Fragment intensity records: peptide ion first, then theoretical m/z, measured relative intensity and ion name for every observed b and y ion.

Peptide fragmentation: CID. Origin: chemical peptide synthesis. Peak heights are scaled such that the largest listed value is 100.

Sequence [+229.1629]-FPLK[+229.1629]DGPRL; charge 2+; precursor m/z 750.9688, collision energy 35
377.2386 (9.0) b1
442.2773 (81.0) y4
530.3338 (6.0) b5(2+)
557.3042 (1.0) y5
562.8531 (4.0) y8(2+)
587.3754 (1.0) b3
685.4214 (14.0) b8(2+)
944.6334 (3.0) b4
1059.6603 (100.0) b5
1116.6818 (1.0) b6
1124.6989 (19.0) y8

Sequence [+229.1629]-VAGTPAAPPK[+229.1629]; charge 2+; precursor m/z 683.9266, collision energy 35
329.2386 (17.0) b1
376.2757 (39.0) y1
400.2757 (12.0) b2
457.2972 (12.0) b3
473.3285 (12.0) y2
558.3448 (70.0) b4
570.3813 (100.0) y3
641.4184 (19.0) y4
655.3976 (4.0) b5
712.4555 (3.0) y5
726.4348 (21.0) b6
797.4719 (73.0) b7
809.5082 (72.0) y6
894.5247 (2.0) b8
910.5559 (5.0) y7
967.5774 (11.0) y8
1038.6145 (17.0) y9

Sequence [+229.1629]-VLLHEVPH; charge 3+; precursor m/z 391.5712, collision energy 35
156.0768 (27.0) y1
253.1295 (29.0) y2
309.6534 (70.0) y5(2+)
329.2386 (4.0) b1
346.7365 (50.0) b4(2+)
352.1979 (9.0) y3
366.1954 (7.0) y6(2+)
411.2578 (52.0) b5(2+)
442.3227 (32.0) b2
460.7920 (65.0) b6(2+)
481.2405 (28.0) y4
509.3184 (37.0) b7(2+)
555.4067 (100.0) b3
618.2994 (9.0) y5
692.4656 (2.0) b4
920.5767 (1.0) b6

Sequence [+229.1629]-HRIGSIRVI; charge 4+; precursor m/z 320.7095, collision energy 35
132.1019 (4.0) y1
184.1182 (1.0) b1(2+)
231.1703 (4.0) y2
231.8168 (3.0) b4(3+)
250.6814 (1.0) y4(2+)
260.8275 (13.0) b5(3+)
262.1688 (2.0) b2(2+)
305.2029 (8.0) y8(3+)
347.2215 (7.0) b4(2+)
350.5558 (100.0) b7(3+)
383.5786 (83.0) b8(3+)
387.2714 (35.0) y3
390.7375 (42.0) b5(2+)
447.2796 (1.0) b6(2+)
457.3007 (2.0) y8(2+)
500.3555 (3.0) y4
525.3301 (2.0) b7(2+)

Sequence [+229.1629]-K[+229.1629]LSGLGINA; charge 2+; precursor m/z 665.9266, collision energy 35
204.0979 (1.0) y2
422.7865 (7.0) b4(2+)
479.3285 (11.0) b5(2+)
507.8392 (35.0) b6(2+)
564.3813 (75.0) b7(2+)
587.4281 (6.0) b1
621.4027 (100.0) b8(2+)
631.3409 (2.0) y7
700.5121 (3.0) b2
787.5442 (3.0) b3
844.5657 (3.0) b4
957.6497 (5.0) b5
1014.6712 (6.0) b6
1127.7552 (7.0) b7

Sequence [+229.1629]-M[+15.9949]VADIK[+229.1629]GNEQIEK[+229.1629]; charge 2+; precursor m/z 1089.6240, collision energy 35
376.2757 (16.0) y1
377.2056 (10.0) b1
476.2740 (2.0) b2
505.3183 (9.0) y2
547.3112 (2.0) b3
618.4024 (6.0) y3
662.3381 (17.0) b4
746.4610 (13.0) y4
758.9586 (100.0) y9(2+)
775.4221 (3.0) b5
816.4720 (8.0) y10(2+)
851.9906 (4.0) y11(2+)
875.5035 (4.0) y5
901.5248 (10.0) y12(2+)
989.5465 (5.0) y6
1046.5680 (32.0) y7
1132.6801 (7.0) b6
1189.7015 (2.0) b7
1303.7444 (2.0) b8
1403.8258 (9.0) y8
1432.7870 (5.0) b9
1516.9099 (23.0) y9
1560.8456 (1.0) b10
1631.9369 (5.0) y10
1673.9297 (1.0) b11
1702.9740 (4.0) y11
1802.0424 (2.0) y12
1802.9723 (7.0) b12

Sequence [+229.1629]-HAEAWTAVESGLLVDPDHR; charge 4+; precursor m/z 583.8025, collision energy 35
175.1190 (4.0) y1
262.6324 (10.0) y4(2+)
284.1581 (7.0) b3(2+)
312.1779 (10.0) y2
319.6766 (26.0) b4(2+)
341.1857 (2.0) y9(3+)
367.2291 (8.0) b1
369.6801 (7.0) y6(2+)
412.7163 (35.0) b5(2+)
426.2221 (9.0) y7(2+)
427.2048 (3.0) y3
438.2662 (6.0) b2
446.2334 (3.0) y12(3+)
463.2401 (32.0) b6(2+)
469.9124 (1.0) y13(3+)
482.7642 (4.0) y8(2+)
498.7587 (27.0) b7(2+)
503.5950 (22.0) y14(3+)
511.2749 (7.0) y9(2+)
524.2576 (23.0) y4
548.2928 (12.0) b8(2+)
554.7909 (25.0) y10(2+)
565.6214 (19.0) y15(3+)
567.3088 (25.0) b3
589.3004 (2.0) y16(3+)
612.8141 (17.0) b9(2+)
619.3122 (34.0) y11(2+)
632.3146 (3.0) y17(3+)
638.3459 (37.0) b4
639.2845 (31.0) y5
656.3302 (4.0) b10(2+)
668.8464 (70.0) y12(2+)
684.8409 (9.0) b11(2+)
704.3650 (100.0) y13(2+)
720.0304 (1.0) b18(3+)
738.3529 (28.0) y6
741.3829 (27.0) b12(2+)
754.8888 (95.0) y14(2+)
797.9250 (17.0) b13(2+)
824.4252 (12.0) b5
847.9285 (23.0) y15(2+)
851.4370 (6.0) y7
883.4470 (12.0) y16(2+)
904.9727 (6.0) b15(2+)
964.5211 (1.0) y8
996.5101 (2.0) b7
1011.0125 (8.0) b17(2+)
1021.5425 (1.0) y9
1108.5746 (2.0) y10

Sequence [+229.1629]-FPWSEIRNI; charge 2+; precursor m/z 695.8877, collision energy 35
377.2386 (42.8) b1
402.2459 (8.2) y3
474.2914 (2.0) b2
507.7720 (3.1) y8(2+)
515.3300 (57.1) y4
573.3189 (36.7) b7(2+)
630.3403 (31.6) b8(2+)
644.3726 (5.1) y5
660.3707 (10.2) b3
731.4046 (5.1) y6
747.4027 (5.1) b4
876.4453 (61.2) b5
917.4839 (4.1) y7
989.5294 (8.2) b6
1014.5367 (100.0) y8

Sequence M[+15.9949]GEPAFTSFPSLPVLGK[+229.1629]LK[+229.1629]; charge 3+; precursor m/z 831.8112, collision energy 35
334.1067 (8.0) b3
376.2757 (6.0) y1
452.3232 (1.0) y4(2+)
489.3598 (3.0) y2
502.1966 (4.0) b5
508.8653 (1.0) y5(2+)
558.3995 (1.0) y6(2+)
606.9258 (12.0) y7(2+)
649.2650 (10.0) b6
663.4679 (5.0) y8(2+)
706.9839 (4.0) y9(2+)
750.3127 (6.0) b7
755.5103 (30.0) y10(2+)
846.6177 (1.0) y3
872.5605 (25.0) y12(2+)
903.6392 (3.0) y4
923.0844 (46.0) y13(2+)
984.4131 (6.0) b9
996.6185 (25.0) y14(2+)
1003.0369 (2.0) b17(2+)
1016.7232 (1.0) y5
1032.1371 (2.0) y15(2+)
1059.5790 (4.0) b18(2+)
1081.4659 (100.0) b10
1168.4979 (5.0) b11
1212.8444 (3.0) y7
1281.5820 (2.0) b12
1510.0133 (1.0) y10

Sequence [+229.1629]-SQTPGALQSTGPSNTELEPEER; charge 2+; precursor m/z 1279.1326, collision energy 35
445.2608 (25.0) b2
530.2569 (100.0) y4
546.3085 (67.0) b3
643.3613 (2.0) b4
659.2995 (18.0) y5
700.3827 (20.0) b5
771.4199 (48.0) b6
772.3835 (54.0) y6
773.3550 (13.0) y14(2+)
884.5039 (50.0) b7
893.9263 (1.0) y16(2+)
901.4261 (20.0) y7
1002.4738 (24.0) y8
1006.4820 (7.0) y19(2+)
1012.5625 (55.0) b8
1057.0059 (3.0) y20(2+)
1099.5945 (35.0) b9
1116.5167 (14.0) y9
1200.6422 (30.0) b10
1203.5488 (6.0) y10
1257.6637 (39.0) b11
1300.6016 (43.0) y11
1354.7164 (2.0) b12
1357.6230 (72.0) y12
1441.7484 (13.0) b13
1458.6707 (39.0) y13
1545.7028 (66.0) y14
1555.7914 (14.0) b14
1656.8390 (34.0) b15
1673.7614 (22.0) y15
1785.8816 (17.0) b16
1786.8453 (39.0) y16
1857.8824 (8.0) y17
1898.9657 (19.0) b17
1914.9039 (10.0) y18

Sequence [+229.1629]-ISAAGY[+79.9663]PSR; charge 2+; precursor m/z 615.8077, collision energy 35
175.1190 (5.0) y1
262.1510 (2.0) y2
343.2543 (50.0) b1
359.2037 (23.0) y3
430.2863 (30.0) b2
444.6842 (1.0) y8(2+)
501.3234 (34.0) b3
572.3605 (41.0) b4
602.2334 (6.0) y4
629.3820 (25.0) b5
659.2549 (28.0) y5
730.2920 (37.0) y6
801.3291 (26.0) y7
872.4117 (92.0) b6
888.3611 (100.0) y8
969.4644 (3.0) b7
1056.4965 (15.0) b8

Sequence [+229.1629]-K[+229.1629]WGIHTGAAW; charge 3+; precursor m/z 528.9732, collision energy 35
205.0972 (16.2) y1
276.1343 (16.2) y2
415.7681 (2.7) b3(2+)
472.3101 (21.6) b4(2+)
505.2405 (8.1) y5
540.8395 (37.8) b5(2+)
591.3634 (16.2) b6(2+)
619.8741 (16.2) b7(2+)
642.2994 (2.7) y6
655.3927 (70.3) b8(2+)
690.9113 (100.0) b9(2+)
943.6129 (2.7) b4

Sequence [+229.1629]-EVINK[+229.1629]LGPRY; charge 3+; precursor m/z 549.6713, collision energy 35
359.2128 (18.8) b1
458.2812 (12.5) b2
481.8029 (6.2) y6(2+)
492.2565 (12.5) y4
521.8367 (75.0) b5(2+)
538.8243 (6.2) y7(2+)
571.3653 (6.2) b3
578.3787 (81.2) b6(2+)
595.3664 (18.8) y8(2+)
605.3406 (6.2) y5
606.8895 (100.0) b7(2+)
644.9006 (37.5) y9(2+)
655.4158 (12.5) b8(2+)

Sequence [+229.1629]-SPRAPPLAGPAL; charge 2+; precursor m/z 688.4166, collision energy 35
300.1918 (11.0) y3
317.2022 (13.0) b1
357.2133 (3.0) y4
418.2530 (3.0) b6(2+)
428.2504 (3.0) y5
474.7950 (3.0) b7(2+)
481.7927 (2.0) y10(2+)
510.3136 (8.0) b8(2+)
530.3191 (4.0) y11(2+)
538.8243 (14.0) b9(2+)
570.3561 (8.0) b3
587.3507 (20.0) b10(2+)
622.8693 (100.0) b11(2+)
638.3872 (4.0) y7
641.3932 (14.0) b4
735.4399 (13.0) y8
948.5828 (9.0) b7
962.5782 (1.0) y10
1019.6199 (21.0) b8
1059.6310 (27.0) y11
1076.6414 (18.0) b9